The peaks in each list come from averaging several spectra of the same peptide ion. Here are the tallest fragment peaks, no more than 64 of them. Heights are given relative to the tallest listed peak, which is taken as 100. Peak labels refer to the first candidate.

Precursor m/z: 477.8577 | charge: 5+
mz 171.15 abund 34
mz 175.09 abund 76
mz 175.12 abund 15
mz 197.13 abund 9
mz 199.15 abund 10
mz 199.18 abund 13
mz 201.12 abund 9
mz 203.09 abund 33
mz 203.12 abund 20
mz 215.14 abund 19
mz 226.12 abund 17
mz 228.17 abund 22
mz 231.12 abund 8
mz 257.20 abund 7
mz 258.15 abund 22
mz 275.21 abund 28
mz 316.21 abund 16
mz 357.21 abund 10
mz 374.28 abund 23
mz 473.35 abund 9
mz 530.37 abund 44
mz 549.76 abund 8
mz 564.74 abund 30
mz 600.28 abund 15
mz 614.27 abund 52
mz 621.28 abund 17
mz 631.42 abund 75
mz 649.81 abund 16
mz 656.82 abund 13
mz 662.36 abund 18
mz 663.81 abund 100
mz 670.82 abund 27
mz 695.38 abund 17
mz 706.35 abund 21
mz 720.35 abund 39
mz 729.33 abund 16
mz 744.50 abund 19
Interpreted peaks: y2 +KK (275.21), y3 +V (374.28), y4 +V (473.35), y5 +G (530.37), y6 +T (631.42), y6^2 (316.21), y7 +I (744.50), y17^3 (662.36), y18^3 +V (695.38), b2 +AM (203.09), y2-H2O (257.20), a2 (175.09), int. TGV (258.15), int. TGVV (357.21)
Peptide: AMVVDQFREHEGEIITGVVKK
Reliability: probable
Close rivals: none in contention
Modifications: none
Calculated mass: 2384.2522 Da
Bond coverage: 9 of 20
From protein: Transcription termination/antitermination protein NusA (nusA, P0AFF6)
Residues: 124-144
Taxon: Escherichia coli
Residues the ladder does not order: A1-M2, D5-I14

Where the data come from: The sample was sourced from Escherichia coli. How were the ions fragmented? By HCD.